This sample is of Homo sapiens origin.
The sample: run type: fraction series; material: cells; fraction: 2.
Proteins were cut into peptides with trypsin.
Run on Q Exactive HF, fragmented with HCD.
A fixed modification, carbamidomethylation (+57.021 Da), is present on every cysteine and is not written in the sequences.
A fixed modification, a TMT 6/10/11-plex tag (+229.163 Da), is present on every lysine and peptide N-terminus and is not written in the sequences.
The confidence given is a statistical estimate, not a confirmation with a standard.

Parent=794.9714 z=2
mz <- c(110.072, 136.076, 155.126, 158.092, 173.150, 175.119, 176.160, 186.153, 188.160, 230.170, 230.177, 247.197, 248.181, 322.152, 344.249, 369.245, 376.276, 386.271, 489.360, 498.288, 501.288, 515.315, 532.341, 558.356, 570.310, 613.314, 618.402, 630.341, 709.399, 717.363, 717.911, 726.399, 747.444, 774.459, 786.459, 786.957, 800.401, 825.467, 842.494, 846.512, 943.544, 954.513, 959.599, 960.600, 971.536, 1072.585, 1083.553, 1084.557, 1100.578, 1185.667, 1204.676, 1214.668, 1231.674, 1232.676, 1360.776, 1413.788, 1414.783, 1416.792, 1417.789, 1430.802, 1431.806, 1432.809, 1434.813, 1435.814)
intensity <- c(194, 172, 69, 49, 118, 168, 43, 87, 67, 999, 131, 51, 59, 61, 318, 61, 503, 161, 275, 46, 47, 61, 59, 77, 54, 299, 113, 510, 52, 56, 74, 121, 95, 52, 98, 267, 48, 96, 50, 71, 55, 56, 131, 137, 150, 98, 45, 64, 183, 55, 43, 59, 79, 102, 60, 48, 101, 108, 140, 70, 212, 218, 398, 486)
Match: REDLVEEIK 0.99
Modified residues: only the fixed ones
Calculated monoisotopic mass: 1587.9238 Da
Intensity explained: 48%
Bonds covered: 8 of 8
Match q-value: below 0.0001
From protein: Histidine--tRNA ligase, cytoplasmic (HARS1, P12081)
Position in protein: 491-499
Precursor neutral mass: 1587.928 Da
Ions assigned: {"230.170": "tag ion", "376.276": "y1", "386.271": "b1", "489.360": "y2", "498.288": "b2-NH3", "515.315": "b2", "613.314": "b3-NH3", "618.402": "y3", "630.341": "b3", "726.399": "b4-NH3", "747.444": "y4", "786.459": "prec-NH3++", "825.467": "b5-NH3", "842.494": "b5", "846.512": "y5", "943.544": "a6", "954.513": "b6-NH3", "959.599": "y6", "960.600": "y6 isotope", "971.536": "b6", "1072.585": "a7", "1083.553": "b7-NH3", "1100.578": "b7"}